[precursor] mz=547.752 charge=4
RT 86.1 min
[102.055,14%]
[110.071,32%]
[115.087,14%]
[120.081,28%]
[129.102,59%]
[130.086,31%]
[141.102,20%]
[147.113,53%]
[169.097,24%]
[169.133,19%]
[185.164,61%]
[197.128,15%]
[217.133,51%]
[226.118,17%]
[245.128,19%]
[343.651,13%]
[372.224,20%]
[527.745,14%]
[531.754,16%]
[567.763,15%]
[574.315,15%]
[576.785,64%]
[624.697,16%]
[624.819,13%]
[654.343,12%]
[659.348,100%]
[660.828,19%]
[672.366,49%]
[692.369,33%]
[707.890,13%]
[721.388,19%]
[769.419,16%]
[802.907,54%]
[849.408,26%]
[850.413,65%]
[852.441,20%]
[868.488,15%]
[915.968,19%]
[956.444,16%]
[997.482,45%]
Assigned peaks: {"y1 +K": 147.113, "y5": 574.315, "y6 +F": 721.388, "y9^2+ +EM[Oxidation]H": 567.763, "b6^2+": 343.651, "b10^2+": 527.745, "y1-H2O": 129.102, "y1-NH3": 130.086, "prec-CH4SO^4+": 531.754, "Imm-E": 102.055, "Imm-H": 110.071, "Imm-F": 120.081}
Best hit: SHRGM[Oxidation]TPAEAEM[Oxidation]HFLENAK
Conf.: 90%
Elemental formula: C91H142N28O31S2; Theoretical neutral mass: 2186.9837 Da; Cleavages seen: 5 of 18; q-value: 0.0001

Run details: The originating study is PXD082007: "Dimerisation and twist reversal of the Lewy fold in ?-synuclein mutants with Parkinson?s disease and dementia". Material from Homo sapiens was analysed. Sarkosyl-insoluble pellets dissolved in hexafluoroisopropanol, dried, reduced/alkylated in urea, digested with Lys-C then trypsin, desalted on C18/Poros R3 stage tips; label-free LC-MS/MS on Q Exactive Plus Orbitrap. Sample details: material: brain; extract: sarkosyl-insoluble fraction; method: label-free LC-MS/MS, Q Exactive Plus. Peptides were generated by digestion with trypsin. How were the ions fragmented? By HCD.